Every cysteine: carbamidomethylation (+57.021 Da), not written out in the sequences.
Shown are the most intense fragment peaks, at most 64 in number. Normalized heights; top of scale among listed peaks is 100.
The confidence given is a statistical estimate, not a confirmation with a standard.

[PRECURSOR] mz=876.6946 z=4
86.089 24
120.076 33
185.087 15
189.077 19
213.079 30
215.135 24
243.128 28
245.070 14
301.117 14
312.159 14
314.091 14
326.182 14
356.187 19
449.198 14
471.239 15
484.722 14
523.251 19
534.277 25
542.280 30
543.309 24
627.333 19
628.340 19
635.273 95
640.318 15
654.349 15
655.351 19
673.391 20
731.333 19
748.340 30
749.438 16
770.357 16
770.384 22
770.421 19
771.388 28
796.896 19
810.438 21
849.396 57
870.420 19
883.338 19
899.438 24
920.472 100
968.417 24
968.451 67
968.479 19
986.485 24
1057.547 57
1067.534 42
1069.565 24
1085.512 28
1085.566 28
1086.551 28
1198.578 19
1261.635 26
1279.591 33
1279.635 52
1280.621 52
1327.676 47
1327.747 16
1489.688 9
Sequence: RQAGELDESVLELTSQILGANPDFATLWNCR
Probability: 0.90
PTMs: only the fixed ones | Formula: C151H239N43O51S | Mass error: +9.8 ppm | Bonds covered: 9 of 30 | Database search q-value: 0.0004 | Protein: Geranylgeranyl transferase type-2 subunit alpha (RABGGTA, Q92696) | Residues: 39-69 | Taxon: Homo sapiens | Observed mass: 3502.749 Da | Order not shown by the fragments: R1-L6, S9-V10, L11-T14, S15-N21, P22-A25, T26-L27, N29-R31
Peaks accounted for: 635.273 y4+, 968.451 b9-H2O+, 849.396 y6+, 1279.591 y10+, 771.388 b14++, 1085.512 b10+, 899.438 b8+, 770.384 b7+, 731.333 y5-NH3+, 655.351 b6+, 870.420 b16-NH3++, 449.198 y3+, 484.722 b9-H2O++

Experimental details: The specimen is from Homo sapiens. Conditions of this sample: strain: TIG-120; material: dermal fibroblast cells. Peptides were generated by digestion with trypsin. Spectra from TripleTOF 5600.